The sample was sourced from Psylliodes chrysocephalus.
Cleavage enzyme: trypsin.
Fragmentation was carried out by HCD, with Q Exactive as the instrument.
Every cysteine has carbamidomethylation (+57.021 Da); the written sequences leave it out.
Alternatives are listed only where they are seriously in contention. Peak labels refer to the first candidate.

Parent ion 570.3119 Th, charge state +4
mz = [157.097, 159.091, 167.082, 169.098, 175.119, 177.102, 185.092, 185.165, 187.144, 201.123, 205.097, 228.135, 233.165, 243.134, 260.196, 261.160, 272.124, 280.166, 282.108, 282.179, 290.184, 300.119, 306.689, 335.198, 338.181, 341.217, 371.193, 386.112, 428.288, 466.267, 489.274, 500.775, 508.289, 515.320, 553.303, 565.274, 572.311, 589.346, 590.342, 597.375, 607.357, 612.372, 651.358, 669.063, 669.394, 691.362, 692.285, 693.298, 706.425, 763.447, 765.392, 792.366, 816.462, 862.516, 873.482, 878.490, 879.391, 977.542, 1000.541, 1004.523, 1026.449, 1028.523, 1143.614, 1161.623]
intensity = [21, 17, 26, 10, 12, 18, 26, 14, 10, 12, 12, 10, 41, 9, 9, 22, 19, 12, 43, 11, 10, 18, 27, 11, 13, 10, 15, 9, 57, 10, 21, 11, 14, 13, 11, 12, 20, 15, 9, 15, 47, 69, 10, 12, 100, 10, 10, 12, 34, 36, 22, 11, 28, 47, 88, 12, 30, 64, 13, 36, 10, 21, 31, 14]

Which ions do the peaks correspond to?
y2 260.196
y4 428.288
y5 515.320
y6 612.372
y6^2 306.689
y7 669.394
y7^2 335.198
y8 816.462
y9 873.482
y10 1004.523
b5 508.289
b6 607.357
b7 706.425
b8 763.447
b9 862.516
b10 977.542
b10^2 489.274
b12 1161.623
b6-H2O 589.346
b12-H2O 1143.614
b12-H2O^2 572.311
a2 185.165
internal VG 157.097
internal PS-H2O 167.082
internal PA 169.098
internal GF-CO 177.102
internal PS 185.092
internal SI 201.123
internal GF 205.097
internal GVD 272.124
internal DPS-H2O 282.108
internal PAI 282.179
internal DPS 300.119
internal VGVD 371.193
internal PSPAI 466.267

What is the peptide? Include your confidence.
IVAHSVVGVDPSIMGFGPSPAIK
How sure: very strong, 99%

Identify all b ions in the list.
b5, b6, b7, b8, b9, b10 and b12.

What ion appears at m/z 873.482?
The ion at m/z 873.482 is y9, corresponding to the last 9 residues (GFGPSPAIK), charge 1+.